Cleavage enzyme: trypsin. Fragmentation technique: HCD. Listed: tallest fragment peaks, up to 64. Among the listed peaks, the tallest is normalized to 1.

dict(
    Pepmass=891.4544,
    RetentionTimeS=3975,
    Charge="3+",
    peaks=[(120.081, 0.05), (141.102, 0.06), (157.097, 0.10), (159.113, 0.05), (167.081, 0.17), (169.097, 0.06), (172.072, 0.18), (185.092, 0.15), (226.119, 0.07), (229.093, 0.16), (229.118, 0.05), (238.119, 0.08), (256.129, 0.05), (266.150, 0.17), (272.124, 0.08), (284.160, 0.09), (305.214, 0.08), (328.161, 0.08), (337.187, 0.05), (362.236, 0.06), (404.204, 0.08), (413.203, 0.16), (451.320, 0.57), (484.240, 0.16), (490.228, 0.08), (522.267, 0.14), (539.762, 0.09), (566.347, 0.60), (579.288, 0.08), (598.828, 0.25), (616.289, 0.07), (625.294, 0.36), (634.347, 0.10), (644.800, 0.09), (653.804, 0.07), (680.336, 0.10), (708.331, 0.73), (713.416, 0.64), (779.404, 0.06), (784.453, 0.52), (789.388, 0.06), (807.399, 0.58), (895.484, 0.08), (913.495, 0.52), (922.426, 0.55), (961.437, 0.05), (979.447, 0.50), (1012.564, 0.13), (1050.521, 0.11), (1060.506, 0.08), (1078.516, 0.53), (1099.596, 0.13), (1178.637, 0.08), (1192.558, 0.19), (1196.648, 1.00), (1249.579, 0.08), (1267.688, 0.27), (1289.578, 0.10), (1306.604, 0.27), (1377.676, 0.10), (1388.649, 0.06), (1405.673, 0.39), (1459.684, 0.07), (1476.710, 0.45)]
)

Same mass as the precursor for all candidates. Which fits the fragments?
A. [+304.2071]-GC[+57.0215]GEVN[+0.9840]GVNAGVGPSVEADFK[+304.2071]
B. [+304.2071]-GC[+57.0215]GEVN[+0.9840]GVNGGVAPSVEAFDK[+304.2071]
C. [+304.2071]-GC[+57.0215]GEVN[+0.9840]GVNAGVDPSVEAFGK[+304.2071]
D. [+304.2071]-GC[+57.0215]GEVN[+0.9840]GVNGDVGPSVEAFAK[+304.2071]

B

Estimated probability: 0.99
Matched peaks: 120.081: Imm-F; 141.102: internal AP-28; 157.097: internal GV; 167.081: internal PS-18; 169.097: internal AP; 172.072: internal NG; 185.092: internal PS; 229.093: internal NGG; 229.118: internal EV; 238.119: internal APS-18; 256.129: internal APS; 266.150: internal PSV-18; 272.124: internal VN[+0.9840]G; 284.160: internal PSV; 305.214: tag ion; 328.161: internal GVNG; 362.236: b(1); 413.203: internal PSVE; 451.320: y(1); 484.240: internal PSVEA; 522.267: b(2); 566.347: y(2); 579.288: b(3); 598.828: y(8)^2; 634.347: y(9)^2; 680.336: a(4); 708.331: b(4); 713.416: y(3); 779.404: a(5); 784.453: y(4); 789.388: b(5)-18; 807.399: b(5); 895.484: y(5)-18; 913.495: y(5); 922.426: b(6); 961.437: b(7)-18; 979.447: b(7); 1012.564: y(6); 1050.521: a(8); 1060.506: b(8)-18; 1078.516: b(8); 1099.596: y(7); 1178.637: y(8)-18; 1192.558: b(9); 1196.648: y(8); 1249.579: b(10); 1267.688: y(9); 1289.578: b(11)-17; 1306.604: b(11); 1377.676: a(12); 1388.649: b(12)-17; 1405.673: b(12); 1459.684: b(13)-17; 1476.710: b(13)